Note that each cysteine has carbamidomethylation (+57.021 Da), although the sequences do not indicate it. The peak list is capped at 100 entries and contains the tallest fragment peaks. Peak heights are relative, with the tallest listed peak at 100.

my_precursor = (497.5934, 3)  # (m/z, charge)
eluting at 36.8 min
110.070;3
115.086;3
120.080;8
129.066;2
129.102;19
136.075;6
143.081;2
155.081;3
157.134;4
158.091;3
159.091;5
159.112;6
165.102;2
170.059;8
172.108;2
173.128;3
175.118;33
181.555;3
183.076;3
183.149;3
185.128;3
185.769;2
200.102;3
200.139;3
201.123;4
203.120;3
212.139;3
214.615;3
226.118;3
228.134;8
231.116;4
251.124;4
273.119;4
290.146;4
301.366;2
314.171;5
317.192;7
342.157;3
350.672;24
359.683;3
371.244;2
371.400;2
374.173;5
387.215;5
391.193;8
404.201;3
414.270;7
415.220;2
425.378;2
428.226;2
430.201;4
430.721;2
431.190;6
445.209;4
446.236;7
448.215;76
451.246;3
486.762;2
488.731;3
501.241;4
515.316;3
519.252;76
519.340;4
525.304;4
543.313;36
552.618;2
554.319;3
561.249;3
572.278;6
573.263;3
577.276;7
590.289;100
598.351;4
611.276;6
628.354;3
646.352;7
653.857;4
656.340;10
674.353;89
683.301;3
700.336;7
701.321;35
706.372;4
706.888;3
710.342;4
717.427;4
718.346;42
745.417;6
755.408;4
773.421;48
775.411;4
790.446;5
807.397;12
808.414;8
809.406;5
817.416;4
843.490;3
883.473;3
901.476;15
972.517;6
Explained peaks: 175.12 (y1 +R); 290.15 (y2 +D); 391.19 (y3 +T); 448.22 (y4 +G); 519.25 (y5 +A); 590.29 (y6 +A); 718.35 (y7 +Q); 817.42 (y8 +V); 414.27 (b4); 543.31 (b5 +E); 674.35 (b6 +M); 773.42 (b7 +V); 387.22 (b7^2); 901.48 (b8 +Q); 451.25 (b8^2); 972.52 (b9 +A); 486.76 (b9^2); 158.09 (y1-NH3); 273.12 (y2-NH3); 430.20 (y4-H2O); 431.19 (y4-NH3); 501.24 (y5-H2O); 251.12 (y5-H2O^2); 572.28 (y6-H2O); 573.26 (y6-NH3); 700.34 (y7-H2O); 701.32 (y7-NH3); 350.67 (y7-H2O^2); 212.14 (b2-H2O); 525.30 (b5-H2O); 656.34 (b6-H2O); 755.41 (b7-H2O); 883.47 (b8-H2O); 515.32 (a5); 115.09 (AA-CO internal); 129.07 (AG internal); 143.08 (AA internal); 157.13 (AL-CO internal); 172.11 (QA-CO internal); 185.13 (AL internal); 200.10 (QA internal); 200.14 (VQ-CO internal); 203.12 (MV-CO internal); 228.13 (VQ internal); 231.12 (MV internal); 314.17 (ALE internal); 374.17 (LEM internal); 415.22 (TALE internal); 445.21 (ALEM internal)
Peptide matches: {"KTALEMVQAAGTDR": "99%"}
Formula: C61H107N19O22S | Precursor error: +1.7 ppm | Intensity explained: 76% | Bond coverage: 10 of 13 | Order taken from the database: K1-L4

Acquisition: Material from Homo sapiens was analysed. The study asks whether N-terminal cysteine proteins are acetylated by NatA or oxidised by the oxygen-sensing enzyme ADO. Here, FLAG-tagged JunB was immunoprecipitated from ADO knockout HAP1 cells treated with control siRNA or siRNA against NAA10 or NAA20, with two biological replicates each. The JunB N-terminal acetylation status was then determined by LC-MS/MS. Conditions of this sample: strain: HAP1; material: cells; genotype: ADO knockout, transfected with JUNB-FLAG plasmid; health: chronic myelogenous leukemia derived cell line; treatment: non-targeting control siRNA; dose: 25 nM siRNA; medium: IMDM; extract: JUNB-FLAG immunoprecipitation (Flag-Trap), Arg-C digest. Data were collected with HCD fragmentation on Orbitrap Eclipse.